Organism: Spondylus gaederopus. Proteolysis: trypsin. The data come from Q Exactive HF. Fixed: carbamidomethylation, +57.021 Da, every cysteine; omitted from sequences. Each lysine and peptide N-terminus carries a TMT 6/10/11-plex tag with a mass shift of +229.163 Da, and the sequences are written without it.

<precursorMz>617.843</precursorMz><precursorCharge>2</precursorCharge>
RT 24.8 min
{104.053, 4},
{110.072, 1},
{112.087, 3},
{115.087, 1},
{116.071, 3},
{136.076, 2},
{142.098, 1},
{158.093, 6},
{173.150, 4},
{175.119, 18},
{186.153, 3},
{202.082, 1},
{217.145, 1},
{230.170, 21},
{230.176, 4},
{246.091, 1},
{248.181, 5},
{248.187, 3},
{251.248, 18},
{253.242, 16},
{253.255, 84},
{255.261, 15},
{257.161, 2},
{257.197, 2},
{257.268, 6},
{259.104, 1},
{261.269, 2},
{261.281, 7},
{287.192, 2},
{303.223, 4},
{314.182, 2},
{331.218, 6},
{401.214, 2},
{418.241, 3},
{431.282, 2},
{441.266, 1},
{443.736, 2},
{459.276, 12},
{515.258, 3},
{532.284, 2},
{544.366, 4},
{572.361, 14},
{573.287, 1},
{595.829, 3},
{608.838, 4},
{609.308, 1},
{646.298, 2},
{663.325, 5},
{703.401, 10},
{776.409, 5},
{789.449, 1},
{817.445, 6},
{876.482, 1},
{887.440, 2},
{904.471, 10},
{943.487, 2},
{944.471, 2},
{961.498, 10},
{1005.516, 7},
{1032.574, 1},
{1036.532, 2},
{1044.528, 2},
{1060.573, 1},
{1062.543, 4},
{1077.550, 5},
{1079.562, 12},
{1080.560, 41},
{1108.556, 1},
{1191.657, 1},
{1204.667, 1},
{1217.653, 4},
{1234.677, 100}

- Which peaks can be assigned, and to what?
  - y1 +R, 175.12
- y5, 663.33
- y6 +L, 776.41
- y7 +Q, 904.47
- b1 +T, 331.22
- b2 +Q, 459.28
- b3 +L, 572.36
- b7, 1060.57
- y1-NH3, 158.09
- y5-NH3, 646.30
- y7-NH3, 887.44
- b2-H2O, 441.27
- a1, 303.22
- a2, 431.28
- a3, 544.37
- a7, 1032.57
- precursor-H2O^2+, 608.84
- precursor, 1234.68
- M immonium, 104.05
- R-NH3 immonium, 112.09
- cleaved tag, 230.17

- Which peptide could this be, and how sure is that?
  1. TQLLNNM[+15.9949]R 98%

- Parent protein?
  Keratin, type I cytoskeletal 10 (KRT10, P13645, Homo sapiens), residues 315 to 322.

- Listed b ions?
  b1, b2, b3 and b7.

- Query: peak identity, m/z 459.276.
  The ion observed at m/z 459.276 is b2. It represents the first 2 residues (TQ), charge 1+.

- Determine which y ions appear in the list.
  y1, y5, y6 and y7.